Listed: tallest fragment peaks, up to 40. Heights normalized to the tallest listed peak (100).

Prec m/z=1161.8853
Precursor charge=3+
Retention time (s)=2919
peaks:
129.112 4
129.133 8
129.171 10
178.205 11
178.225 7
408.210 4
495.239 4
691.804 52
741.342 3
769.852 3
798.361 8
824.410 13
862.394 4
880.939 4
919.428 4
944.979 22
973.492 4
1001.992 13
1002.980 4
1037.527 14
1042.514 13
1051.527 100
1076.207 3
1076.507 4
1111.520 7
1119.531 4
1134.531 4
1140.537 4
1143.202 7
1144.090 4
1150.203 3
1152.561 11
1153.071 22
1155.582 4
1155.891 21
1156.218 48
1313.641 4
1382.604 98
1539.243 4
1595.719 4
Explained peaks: {"408.210": "y4", "495.239": "y5 +S", "1382.604": "y14", "691.804": "y14(2+)", "741.342": "y15(2+) +V", "769.852": "y16(2+) +G", "1595.719": "y17 +G", "798.361": "y17(2+)", "862.394": "y18(2+) +Q", "824.410": "b14(2+)", "880.939": "b15(2+) +L", "944.979": "b16(2+) +Q", "973.492": "b17(2+) +G", "1001.992": "b18(2+) +G", "1051.527": "b19(2+) +V", "1042.514": "b19-H2O(2+)", "1155.891": "parent-H2O(3+)", "1156.218": "parent-NH3(3+)"}
Assignment: EQPLKGEIESYLMELQGGVPSSSQDSQASSSSK
Confidence in the match: fairly high
Mods: none
Formula: C145H235N39O58S
Theoretical neutral mass: 3482.6359 Da
Mass error: -0.5 ppm
Share of listed intensity explained: 74%
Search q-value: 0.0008

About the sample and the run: Sample conditions: run type: standard; material: synthetic tryptic peptide pool. Spectra from Orbitrap Fusion ETD, fragmentation method HCD. These are synthetic peptides, not a digest.